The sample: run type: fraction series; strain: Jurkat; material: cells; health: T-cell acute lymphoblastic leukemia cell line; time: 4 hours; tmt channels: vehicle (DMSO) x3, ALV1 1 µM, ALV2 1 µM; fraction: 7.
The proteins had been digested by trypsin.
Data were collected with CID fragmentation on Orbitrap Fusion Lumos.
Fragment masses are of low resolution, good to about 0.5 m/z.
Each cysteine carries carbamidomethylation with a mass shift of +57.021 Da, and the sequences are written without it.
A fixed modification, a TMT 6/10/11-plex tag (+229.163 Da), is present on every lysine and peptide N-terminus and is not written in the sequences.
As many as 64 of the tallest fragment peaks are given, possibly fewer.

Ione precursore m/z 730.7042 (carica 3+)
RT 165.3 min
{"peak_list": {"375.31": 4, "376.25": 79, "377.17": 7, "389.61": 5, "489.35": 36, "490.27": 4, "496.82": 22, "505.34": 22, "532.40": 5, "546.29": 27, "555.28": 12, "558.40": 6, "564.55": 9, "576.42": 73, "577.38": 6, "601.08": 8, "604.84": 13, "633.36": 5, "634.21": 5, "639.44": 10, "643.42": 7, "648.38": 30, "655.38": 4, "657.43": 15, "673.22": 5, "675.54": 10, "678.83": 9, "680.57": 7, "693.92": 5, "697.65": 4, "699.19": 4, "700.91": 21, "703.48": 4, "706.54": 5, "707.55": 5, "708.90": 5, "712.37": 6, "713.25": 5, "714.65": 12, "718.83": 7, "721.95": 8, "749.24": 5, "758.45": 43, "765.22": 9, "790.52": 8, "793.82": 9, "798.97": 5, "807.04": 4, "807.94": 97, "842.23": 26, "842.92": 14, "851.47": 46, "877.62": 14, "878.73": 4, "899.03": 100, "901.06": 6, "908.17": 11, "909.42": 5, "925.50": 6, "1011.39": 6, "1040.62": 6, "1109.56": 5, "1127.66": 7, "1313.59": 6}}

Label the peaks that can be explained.
376.25 y1 | 489.35 y2 | 576.42 y3 | 675.54 y4 | 790.52 y5 | 877.62 y6 | 532.40 y7^2 | 633.36 y9^2 | 505.34 b2 | 925.50 b5 | 1040.62 b6 | 1127.66 b7 | 564.55 b7^2 | 1313.59 b8 | 700.91 b9^2 | 758.45 b10^2 | 807.94 b11^2 | 851.47 b12^2 | 908.17 b13^2 | 558.40 y3-18 | 1109.56 b7-18 | 555.28 b7-18^2 | 648.38 b8-18^2 | 798.97 b11-18^2 | 657.43 b8^2 or y4-18 | 490.27 y2+i | 577.38 y3+i | 878.73 y6+i

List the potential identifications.
FQPYCDSWSDVSLK
Assignment confidence: 0.99

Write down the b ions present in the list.
b2, b5, b6, b7, b8, b9, b10, b11, b12 and b13.

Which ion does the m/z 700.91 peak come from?
That's b9^2 at m/z 700.91, in other words the first 9 residues (FQPYCDSWS), charge 2+.